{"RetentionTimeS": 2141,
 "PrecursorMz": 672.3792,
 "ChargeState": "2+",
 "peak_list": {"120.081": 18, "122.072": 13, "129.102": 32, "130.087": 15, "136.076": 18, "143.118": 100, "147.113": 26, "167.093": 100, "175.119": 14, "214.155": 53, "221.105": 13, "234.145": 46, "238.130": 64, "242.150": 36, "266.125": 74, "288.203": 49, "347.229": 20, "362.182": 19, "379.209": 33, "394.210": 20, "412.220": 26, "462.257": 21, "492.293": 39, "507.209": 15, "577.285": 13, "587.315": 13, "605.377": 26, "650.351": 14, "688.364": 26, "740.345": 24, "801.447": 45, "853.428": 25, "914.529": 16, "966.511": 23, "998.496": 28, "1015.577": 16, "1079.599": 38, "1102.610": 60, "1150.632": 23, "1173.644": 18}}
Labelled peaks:
y1 175.119
y2 288.203
y5 587.315
y6 688.364
y7 801.447
y8 914.529
y9 1015.577
y10 1102.610
y11 1173.644
b2 242.150
b4-18 412.220
a1 143.118
a2 214.155
Match: (cam)-IASTILTSPDLR 75%; another sequence or form 25%

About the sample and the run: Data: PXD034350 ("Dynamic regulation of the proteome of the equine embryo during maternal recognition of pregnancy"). Species of origin: Equus caballus. Proteins were digested with trypsin. These are HCD spectra acquired on Q Exactive HF.